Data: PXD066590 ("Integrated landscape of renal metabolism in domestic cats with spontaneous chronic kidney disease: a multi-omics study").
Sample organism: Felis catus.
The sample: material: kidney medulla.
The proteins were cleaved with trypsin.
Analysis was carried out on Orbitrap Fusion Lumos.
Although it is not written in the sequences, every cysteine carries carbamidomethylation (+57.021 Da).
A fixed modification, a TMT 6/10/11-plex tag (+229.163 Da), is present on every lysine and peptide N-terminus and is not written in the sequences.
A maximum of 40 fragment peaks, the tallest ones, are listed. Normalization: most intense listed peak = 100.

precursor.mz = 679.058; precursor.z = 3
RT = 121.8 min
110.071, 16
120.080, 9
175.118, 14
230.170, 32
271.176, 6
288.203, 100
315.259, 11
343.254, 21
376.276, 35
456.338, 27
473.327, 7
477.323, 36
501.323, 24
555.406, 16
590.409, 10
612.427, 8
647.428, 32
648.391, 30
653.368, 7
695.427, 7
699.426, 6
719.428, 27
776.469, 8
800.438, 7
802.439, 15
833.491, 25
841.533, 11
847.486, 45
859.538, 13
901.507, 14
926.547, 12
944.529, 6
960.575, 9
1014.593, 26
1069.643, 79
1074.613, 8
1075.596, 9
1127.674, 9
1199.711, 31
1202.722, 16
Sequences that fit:
#1 SALFAQLNQGEGITK - 99%
Modified residues: only the fixed ones; Formula: C85[13C]8H153N21[15N]2O27; Calculated monoisotopic mass: 2034.1515 Da; Cleavages seen: 12 of 14; Protein match: Adenylyl cyclase-associated protein (CAP2, A0ABI7YY55); Location: 377-391; Taxon: Felis catus; Neutral mass: 2034.152 Da; Residues the ladder does not order: S1-L3
Matched peaks:
110.071, 16 unknown
120.080, 9 immonium F
175.118, 14 unknown
230.170, 32 intact tag
271.176, 6 unknown
288.203, 100 unknown
315.259, 11 unknown
343.254, 21 unknown
376.276, 35 y1
456.338, 27 unknown
473.327, 7 a3
477.323, 36 y2
501.323, 24 b3
555.406, 16 unknown
590.409, 10 y3
612.427, 8 unknown
647.428, 32 y4
648.391, 30 b4
653.368, 7 unknown
695.427, 7 unknown
699.426, 6 unknown
719.428, 27 b5
776.469, 8 y5
800.438, 7 unknown
802.439, 15 unknown
833.491, 25 y6
841.533, 11 unknown
847.486, 45 b6
859.538, 13 unknown
901.507, 14 unknown
926.547, 12 unknown
944.529, 6 y7-NH3
960.575, 9 b7
1014.593, 26 unknown
1069.643, 79 unknown
1074.613, 8 b8
1075.596, 9 y8
1127.674, 9 unknown
1199.711, 31 unknown
1202.722, 16 unknown